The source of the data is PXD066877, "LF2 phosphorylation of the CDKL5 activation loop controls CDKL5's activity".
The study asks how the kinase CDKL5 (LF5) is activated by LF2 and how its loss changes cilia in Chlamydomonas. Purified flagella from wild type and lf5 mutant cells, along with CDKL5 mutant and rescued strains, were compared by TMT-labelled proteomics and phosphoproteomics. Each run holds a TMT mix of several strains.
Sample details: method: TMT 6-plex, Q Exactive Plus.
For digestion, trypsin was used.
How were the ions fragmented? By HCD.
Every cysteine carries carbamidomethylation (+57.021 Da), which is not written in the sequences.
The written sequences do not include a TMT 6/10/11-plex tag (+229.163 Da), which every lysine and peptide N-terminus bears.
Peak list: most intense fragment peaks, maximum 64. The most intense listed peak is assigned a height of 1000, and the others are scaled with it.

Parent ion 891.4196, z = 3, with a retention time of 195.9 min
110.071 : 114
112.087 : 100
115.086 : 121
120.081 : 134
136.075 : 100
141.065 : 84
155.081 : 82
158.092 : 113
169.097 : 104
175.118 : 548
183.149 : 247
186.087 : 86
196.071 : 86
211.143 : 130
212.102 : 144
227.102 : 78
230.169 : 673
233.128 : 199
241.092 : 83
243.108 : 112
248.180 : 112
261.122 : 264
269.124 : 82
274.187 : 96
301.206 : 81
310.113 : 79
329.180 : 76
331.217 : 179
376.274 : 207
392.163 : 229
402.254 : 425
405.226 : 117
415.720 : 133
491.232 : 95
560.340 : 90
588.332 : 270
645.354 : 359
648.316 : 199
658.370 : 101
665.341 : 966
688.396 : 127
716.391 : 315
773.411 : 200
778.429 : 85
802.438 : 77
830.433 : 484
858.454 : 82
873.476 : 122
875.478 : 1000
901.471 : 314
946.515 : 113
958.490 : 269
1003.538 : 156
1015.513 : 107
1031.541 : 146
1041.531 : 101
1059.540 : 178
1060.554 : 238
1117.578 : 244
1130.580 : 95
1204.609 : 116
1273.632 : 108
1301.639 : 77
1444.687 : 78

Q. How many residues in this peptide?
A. A total of 26 residues.

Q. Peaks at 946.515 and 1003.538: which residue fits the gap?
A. The distance between the peaks is 57.023, which fits the residue mass of glycine (G), 57.021.

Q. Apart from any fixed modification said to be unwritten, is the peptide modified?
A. Yes. Modification list: phosphorylation on S14.

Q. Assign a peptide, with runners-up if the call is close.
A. TAWGAGGAGTAGNS[+79.9663]SGGGAPLPYMVR (confidence 0.90); alternatively TAWGAGGAGTAGNSS[+79.9663]GGGAPLPYMVR (confidence 0.10)
The site of the modification is ambiguous.

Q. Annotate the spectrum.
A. y(7) at 875.478, y(5) at 665.341, cleaved tag at 230.169, y(1) at 175.118, b(7) at 830.433, b(2) at 402.254, b(4) at 645.354, b(5) at 716.391, b(8) at 901.471, b(3) at 588.332, b(9) at 958.490, internal PY at 261.122, internal PL-CO at 183.149, y(11) at 1117.578, y(10) at 1060.554, internal PYM at 392.163, b(6) at 773.411, internal PY-CO at 233.128, y(5)-NH3 at 648.316, b(1) at 331.217, b(10) at 1059.540, y(9) at 1003.538, a(10) at 1031.541, internal PL at 211.143, a(5) at 688.396, a(8) at 873.476, y(3) at 405.226, y(12) at 1204.609, y(8) at 946.515, y(1)-NH3 at 158.092, internal AGN at 243.108, y(13)-H3PO4 at 1273.632, internal AP at 169.097, b(10)-H2O at 1041.531, imm(Y) at 136.075, imm(R-NH3) at 112.087, y(2) at 274.187, b(11) at 1130.580, internal PYMV at 491.232, a(3) at 560.340, internal GAG at 186.087, y(6) at 778.429, y(7)-NH3 at 858.454, y(15)-H3PO4 at 1444.687, a(7) at 802.438, b(13) at 1301.639

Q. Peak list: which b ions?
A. b1, b2, b3, b4, b5, b6, b7, b8, b9, b10, b11 and b13.

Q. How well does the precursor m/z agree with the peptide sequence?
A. That is an error of -1.8 ppm, since the calculated m/z is 891.4212.

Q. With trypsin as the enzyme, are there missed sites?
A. The peptide contains none.

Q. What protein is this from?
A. Uncharacterized protein (CHLRE_01g009850v5, A0A2K3E5B7), residues 1131 to 1156.